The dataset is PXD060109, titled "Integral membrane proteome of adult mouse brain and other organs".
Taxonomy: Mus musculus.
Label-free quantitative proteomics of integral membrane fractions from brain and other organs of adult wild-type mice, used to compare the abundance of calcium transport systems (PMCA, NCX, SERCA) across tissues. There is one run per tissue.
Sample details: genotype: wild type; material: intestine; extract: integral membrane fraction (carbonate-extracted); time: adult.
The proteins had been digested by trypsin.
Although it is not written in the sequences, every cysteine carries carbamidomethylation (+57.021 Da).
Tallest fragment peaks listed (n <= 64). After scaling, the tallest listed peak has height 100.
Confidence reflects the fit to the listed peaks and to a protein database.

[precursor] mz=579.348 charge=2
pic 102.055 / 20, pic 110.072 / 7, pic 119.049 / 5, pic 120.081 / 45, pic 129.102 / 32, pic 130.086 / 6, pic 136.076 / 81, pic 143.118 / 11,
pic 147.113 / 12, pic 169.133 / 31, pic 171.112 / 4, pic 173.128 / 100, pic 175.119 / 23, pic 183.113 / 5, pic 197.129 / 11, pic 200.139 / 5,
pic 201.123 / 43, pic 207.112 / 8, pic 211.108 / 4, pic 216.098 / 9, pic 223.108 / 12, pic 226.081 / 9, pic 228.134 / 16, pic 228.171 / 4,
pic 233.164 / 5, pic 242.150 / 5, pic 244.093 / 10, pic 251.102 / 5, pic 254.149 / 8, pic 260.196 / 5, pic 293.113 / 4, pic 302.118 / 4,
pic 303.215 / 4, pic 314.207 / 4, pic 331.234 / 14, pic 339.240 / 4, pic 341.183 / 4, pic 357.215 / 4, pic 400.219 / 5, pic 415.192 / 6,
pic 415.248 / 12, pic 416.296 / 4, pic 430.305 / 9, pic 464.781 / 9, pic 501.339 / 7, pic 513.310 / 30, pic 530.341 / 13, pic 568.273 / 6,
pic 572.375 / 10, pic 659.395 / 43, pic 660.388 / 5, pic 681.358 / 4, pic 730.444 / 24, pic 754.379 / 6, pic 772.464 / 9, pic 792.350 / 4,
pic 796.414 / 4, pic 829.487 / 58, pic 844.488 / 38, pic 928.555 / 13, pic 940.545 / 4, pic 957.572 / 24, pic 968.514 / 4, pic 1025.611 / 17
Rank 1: SILNASAAVALK (very high, 99%)
Formula: C51H92N14O16
Theoretical neutral mass: 1156.6816 Da
Bond coverage: 9 of 11
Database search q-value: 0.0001
Protein: Leukotriene-B4 omega-hydroxylase 3 (Cyp4f14, Q9EP75)
Position in protein: 109-120
Species: Mus musculus
Annotation: 129.102 -> y1-H2O, 130.086 -> y1-NH3, 147.113 -> y1, 173.128 -> a2, 183.113 -> b2-H2O, 201.123 -> b2, 242.150 -> int AAV, 260.196 -> y2, 314.207 -> b3, 331.234 -> y3, 357.215 -> y8-NH3++, 430.305 -> y4, 501.339 -> y5, 572.375 -> y6, 730.444 -> y8, 844.488 -> y9, 940.545 -> y10-NH3, 957.572 -> y10
Probable co-eluting peptide: VKEFYSYENEPVGIENLKR [z=4] - 175.119 -> y1, 228.171 -> b2, 303.215 -> y2, 416.296 -> y3, 530.341 -> y4, 754.379 -> b6, 772.464 -> y6, 829.487 -> y7, 928.555 -> y8, 1025.611 -> y9